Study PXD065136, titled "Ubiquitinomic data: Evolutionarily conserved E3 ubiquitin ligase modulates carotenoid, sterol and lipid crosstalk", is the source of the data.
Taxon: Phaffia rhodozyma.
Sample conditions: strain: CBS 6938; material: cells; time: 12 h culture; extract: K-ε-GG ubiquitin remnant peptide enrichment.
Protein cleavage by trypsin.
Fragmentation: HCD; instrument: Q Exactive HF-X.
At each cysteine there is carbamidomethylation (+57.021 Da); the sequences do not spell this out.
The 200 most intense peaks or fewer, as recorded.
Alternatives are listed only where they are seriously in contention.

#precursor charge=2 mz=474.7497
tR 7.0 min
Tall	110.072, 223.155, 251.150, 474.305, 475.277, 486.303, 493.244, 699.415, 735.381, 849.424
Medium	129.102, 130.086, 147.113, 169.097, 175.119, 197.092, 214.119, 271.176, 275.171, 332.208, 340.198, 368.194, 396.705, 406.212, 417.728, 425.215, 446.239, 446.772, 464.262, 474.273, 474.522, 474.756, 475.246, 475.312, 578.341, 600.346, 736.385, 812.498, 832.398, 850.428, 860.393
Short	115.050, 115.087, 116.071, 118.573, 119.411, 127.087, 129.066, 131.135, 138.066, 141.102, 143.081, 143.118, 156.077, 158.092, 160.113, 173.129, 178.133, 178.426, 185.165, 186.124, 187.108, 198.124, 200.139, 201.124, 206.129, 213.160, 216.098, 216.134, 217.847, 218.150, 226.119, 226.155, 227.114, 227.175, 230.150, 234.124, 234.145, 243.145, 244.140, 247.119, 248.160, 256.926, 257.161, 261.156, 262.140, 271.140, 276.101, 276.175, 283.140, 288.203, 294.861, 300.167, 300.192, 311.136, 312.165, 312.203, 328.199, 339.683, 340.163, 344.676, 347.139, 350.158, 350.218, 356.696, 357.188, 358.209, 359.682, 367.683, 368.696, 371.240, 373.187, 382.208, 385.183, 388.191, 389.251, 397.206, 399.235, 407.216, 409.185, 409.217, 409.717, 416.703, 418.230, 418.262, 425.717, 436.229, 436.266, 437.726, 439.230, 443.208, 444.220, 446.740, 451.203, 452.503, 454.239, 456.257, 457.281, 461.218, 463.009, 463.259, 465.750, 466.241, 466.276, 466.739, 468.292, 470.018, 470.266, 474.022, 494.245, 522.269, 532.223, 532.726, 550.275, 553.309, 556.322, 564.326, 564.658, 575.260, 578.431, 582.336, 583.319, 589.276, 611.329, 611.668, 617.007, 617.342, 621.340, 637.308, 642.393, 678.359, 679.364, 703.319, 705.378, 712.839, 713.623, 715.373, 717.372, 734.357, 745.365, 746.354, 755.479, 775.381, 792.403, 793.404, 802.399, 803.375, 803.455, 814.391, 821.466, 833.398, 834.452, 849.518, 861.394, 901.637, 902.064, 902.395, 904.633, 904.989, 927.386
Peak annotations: 129.102 is y1-H2O, 130.086 is y1-NH3, 147.113 is y1, 186.124 is a2, 197.092 is b2-NH3, 200.139 is y2-H2O, 201.124 is y2-NH3, 214.119 is b2, 218.150 is y2, 257.161 is y3-H2O, 275.171 is y3, 276.101 is int SMG, 276.175 is y3 13C, 347.139 is int SMGA, 359.682 is y6-NH3++, 368.194 is y6++, 368.696 is y6++ 13C, 406.212 is y4, 407.216 is y4 13C, 416.703 is y7-NH3++, 425.215 is y7++, 425.717 is y7++ 13C, 439.230 is b3-NH3, 443.208 is int K(gg)SM-H2O, 444.220 is int NK(gg)S, 456.257 is b3, 461.218 is int K(gg)SM, 466.241 is p-NH3++, 466.739 is p-NH3++ 13C, 493.244 is y5, 494.245 is y5 13C, 575.260 is int NK(gg)SM, 717.372 is y6-H2O, 735.381 is y6, 736.385 is y6 13C, 832.398 is y7-NH3, 833.398 is y7-NH3 13C, 849.424 is y7, 850.428 is y7 13C
Top candidate: VNK(gg)SMGAK
Assignment confidence: secure
Modifications: a diglycine remnant of ubiquitin on K3; Chemical formula: C38H69N13O13S; Calculated mass: 947.4858 Da; Mass error: -1.1 ppm; Explained intensity: 27%; Bonds covered: 7 of 7; From protein: 60S ribosomal protein L27 (A0A0F7SI52)